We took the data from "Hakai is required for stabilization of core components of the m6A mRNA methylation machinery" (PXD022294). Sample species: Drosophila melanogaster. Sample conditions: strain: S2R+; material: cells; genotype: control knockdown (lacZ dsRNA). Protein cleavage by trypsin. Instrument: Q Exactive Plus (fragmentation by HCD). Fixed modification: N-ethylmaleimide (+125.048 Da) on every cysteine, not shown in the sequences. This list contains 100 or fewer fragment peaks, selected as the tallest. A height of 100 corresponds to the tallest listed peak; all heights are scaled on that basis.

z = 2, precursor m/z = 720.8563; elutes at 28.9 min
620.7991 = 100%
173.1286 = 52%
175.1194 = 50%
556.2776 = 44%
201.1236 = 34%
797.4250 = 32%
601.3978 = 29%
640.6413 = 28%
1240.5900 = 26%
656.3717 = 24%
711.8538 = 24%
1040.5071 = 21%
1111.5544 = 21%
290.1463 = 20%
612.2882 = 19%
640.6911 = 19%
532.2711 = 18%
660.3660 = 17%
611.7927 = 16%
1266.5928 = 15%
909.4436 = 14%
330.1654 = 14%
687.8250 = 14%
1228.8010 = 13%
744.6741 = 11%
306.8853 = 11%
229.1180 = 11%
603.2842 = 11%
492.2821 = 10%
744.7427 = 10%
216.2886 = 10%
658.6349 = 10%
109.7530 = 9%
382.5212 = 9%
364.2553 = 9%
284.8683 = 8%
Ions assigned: 175.1194 y1 +R; 290.1463 y2 +D; 532.2711 y4 +IE; 660.3660 y5 +K; 797.4250 y6 +H; 1040.5071 y8 +NE; 1111.5544 y9 +A; 556.2776 y9^2; 1240.5900 y10 +E; 620.7991 y10^2; 201.1236 b2 +TV; 330.1654 b3 +E; 909.4436 b8; 1266.5928 b11 +IED; 611.7927 y10-H2O^2; 612.2882 y10-NH3^2; 173.1286 a2; 711.8538 prec-H2O^2; 229.1180 int. VE
Suggested sequence: TVEANEHKIEDR
How sure: 0.99
Monoisotopic mass: 1439.7005 Da
Intensity explained: 70%
Cleavages seen: 8 of 11
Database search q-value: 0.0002
Observed mass: 1439.698 Da